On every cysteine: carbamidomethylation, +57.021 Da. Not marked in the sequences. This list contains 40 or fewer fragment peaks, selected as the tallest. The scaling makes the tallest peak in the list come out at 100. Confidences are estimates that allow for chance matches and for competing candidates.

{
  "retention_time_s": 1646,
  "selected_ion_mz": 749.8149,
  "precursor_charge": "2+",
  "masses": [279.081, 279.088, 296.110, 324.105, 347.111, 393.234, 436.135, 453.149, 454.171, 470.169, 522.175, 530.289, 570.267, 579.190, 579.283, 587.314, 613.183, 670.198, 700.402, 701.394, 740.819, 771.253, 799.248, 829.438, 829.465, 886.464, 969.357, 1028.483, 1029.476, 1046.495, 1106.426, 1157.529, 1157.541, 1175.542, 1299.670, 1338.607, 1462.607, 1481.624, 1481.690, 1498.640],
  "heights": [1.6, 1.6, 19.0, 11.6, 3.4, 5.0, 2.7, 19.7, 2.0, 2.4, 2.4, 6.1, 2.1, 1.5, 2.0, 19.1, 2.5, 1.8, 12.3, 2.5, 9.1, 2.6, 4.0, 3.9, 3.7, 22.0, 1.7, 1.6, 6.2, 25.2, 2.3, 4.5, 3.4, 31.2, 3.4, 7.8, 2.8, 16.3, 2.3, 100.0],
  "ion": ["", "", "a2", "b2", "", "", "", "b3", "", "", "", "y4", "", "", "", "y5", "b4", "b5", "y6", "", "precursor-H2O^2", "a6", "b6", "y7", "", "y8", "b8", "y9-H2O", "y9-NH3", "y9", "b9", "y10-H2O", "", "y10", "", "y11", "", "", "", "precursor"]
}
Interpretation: CYECGELGHFAR
Match confidence: near certain
PTMs: only the fixed ones; Calculated monoisotopic mass: 1497.6129 Da; Bond coverage: 9 of 11; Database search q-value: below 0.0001; Order not fixed by the main ion series: F10-R12

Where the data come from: Sample origin: Arabidopsis thaliana. Seedling proteins extracted in sucrose/Tris buffer, anti-GFP magnetic bead immunoprecipitation, DTT reduction, iodoacetamide alkylation, trypsin digestion; Easy-nLC 1200 coupled to timsTOF Pro LC-MS/MS. Recorded for this sample: material: seedlings; time: 10 days; extract: anti-GFP immunoprecipitation. Protease used: trypsin. Which instrument and fragmentation? timsTOF Pro and CID.